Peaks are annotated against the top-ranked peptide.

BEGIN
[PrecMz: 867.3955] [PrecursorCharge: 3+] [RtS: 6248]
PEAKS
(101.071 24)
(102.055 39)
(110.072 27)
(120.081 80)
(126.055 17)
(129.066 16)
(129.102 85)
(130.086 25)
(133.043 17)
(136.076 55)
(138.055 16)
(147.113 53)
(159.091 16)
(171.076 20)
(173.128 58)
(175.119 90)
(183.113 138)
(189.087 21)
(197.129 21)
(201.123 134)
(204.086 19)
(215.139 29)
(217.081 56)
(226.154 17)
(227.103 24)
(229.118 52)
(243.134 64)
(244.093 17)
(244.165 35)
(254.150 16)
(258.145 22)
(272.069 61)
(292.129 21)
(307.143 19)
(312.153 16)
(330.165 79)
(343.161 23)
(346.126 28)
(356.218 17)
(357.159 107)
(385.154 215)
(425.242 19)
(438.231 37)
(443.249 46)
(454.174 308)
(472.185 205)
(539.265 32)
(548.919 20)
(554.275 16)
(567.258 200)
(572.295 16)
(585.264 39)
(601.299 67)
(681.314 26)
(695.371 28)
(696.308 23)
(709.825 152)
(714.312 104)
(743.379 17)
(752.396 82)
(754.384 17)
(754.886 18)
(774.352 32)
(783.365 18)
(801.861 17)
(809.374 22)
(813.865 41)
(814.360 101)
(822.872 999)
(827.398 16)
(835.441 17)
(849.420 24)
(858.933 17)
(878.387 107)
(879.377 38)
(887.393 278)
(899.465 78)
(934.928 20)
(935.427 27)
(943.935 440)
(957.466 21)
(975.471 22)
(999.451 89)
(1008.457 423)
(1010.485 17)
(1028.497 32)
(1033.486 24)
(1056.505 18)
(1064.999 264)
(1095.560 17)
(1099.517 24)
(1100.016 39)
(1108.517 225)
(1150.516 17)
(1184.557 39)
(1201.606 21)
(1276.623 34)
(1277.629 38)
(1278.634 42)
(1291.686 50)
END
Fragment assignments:
101.071 internal GA-CO
102.055 imm E
129.066 internal GA
133.043 imm C(cam)
171.076 internal TS-H2O
173.128 internal LS-CO
175.119 y1
183.113 internal LS-H2O
189.087 internal TS
201.123 internal LS
215.139 internal LE-CO
227.103 internal EP
243.134 internal LE
244.093 internal EN
272.069 b3
312.153 internal SLE-H2O
330.165 internal SLE
343.161 internal GTSP
356.218 internal LEL
357.159 a4
385.154 b4
443.249 internal LSLE
454.174 b5-H2O
472.185 b5
567.258 b6-H2O
585.264 b6
601.299 y11^2
681.314 y12^2
696.308 b7-H2O
709.825 y13^2
714.312 b7
743.379 y7-NH3
774.352 y14^2
813.865 y15-H2O^2
814.360 y15-NH3^2
822.872 y15^2
827.398 b8
878.387 y16-H2O^2
887.393 y16^2
934.928 y17-H2O^2
935.427 y17-NH3^2
943.935 y17^2
999.451 y18-H2O^2
1008.457 y18^2
1064.999 y19^2
1099.517 y20-H2O^2
1100.016 y20-H2O^2 iso1
1108.517 y20^2
1184.557 y11-NH3
Possible sequences:
* C[+39.9949]GALSLELEPEGC[+57.0215]PENTGTSPSRR	0.70
Measured neutral mass: 2599.165 Da

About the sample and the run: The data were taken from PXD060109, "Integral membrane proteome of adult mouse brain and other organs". Species sampled: Mus musculus. Sample details: genotype: wild type; material: lung; extract: integral membrane fraction (carbonate-extracted); time: adult. The protease here was trypsin.